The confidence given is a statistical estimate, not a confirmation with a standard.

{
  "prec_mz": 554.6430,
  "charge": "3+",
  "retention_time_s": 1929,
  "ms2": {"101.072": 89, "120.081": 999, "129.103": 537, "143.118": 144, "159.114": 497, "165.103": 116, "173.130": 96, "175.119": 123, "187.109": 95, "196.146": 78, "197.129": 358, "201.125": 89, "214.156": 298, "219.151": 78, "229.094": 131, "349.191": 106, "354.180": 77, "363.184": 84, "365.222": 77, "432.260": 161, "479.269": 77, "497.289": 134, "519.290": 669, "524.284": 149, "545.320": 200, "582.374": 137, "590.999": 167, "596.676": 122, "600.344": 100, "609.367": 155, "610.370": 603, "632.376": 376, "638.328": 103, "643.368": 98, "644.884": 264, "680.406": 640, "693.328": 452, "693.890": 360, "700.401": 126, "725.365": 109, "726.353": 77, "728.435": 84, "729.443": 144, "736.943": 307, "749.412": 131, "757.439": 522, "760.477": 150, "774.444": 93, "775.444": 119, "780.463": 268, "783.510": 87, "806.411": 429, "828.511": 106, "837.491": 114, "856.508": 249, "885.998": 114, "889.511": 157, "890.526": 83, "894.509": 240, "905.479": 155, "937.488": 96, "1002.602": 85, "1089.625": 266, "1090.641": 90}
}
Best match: RVGPSLFVLSQEMAK
Match probability: 90%
Elemental formula: C74H124N20O21S | Mass error: +6.1 ppm | Share of listed intensity explained: 35% | Source protein: DNA polymerase III subunit delta (SAMN02745219_00094, A0A1M6AC07) | Neutral mass: 1660.907 Da | Stretches of unproven order: R1-S5, S10-E12, M13-K15
Annotation:
  101.072 immonium Q
  120.081 immonium F
  129.103 y1-H2O
  201.125 y2-NH3
  349.191 y3
  497.289 b5
  582.374 a6
  610.370 b6
  693.328 y6
  729.443 a7
  757.439 b7
  806.411 y7
  828.511 a8
  856.508 b8
  905.479 y8

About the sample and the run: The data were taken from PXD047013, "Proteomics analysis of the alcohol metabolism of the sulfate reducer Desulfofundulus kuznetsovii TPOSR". The specimen is from Desulfofundulus sp. TPOSR. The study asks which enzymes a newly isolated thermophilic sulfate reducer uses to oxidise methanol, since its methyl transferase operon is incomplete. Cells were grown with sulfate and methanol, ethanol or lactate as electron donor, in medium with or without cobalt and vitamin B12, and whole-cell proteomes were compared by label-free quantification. Sample conditions: strain: TPOSR (DSM 110707); genome: GCF_011393055.1; material: cells; treatment: lactate (20 mM) as electron donor; time: mid-exponential phase. Peptides were generated by digestion with trypsin. Peptides were fragmented with HCD and the spectra were recorded on Orbitrap Exploris 480.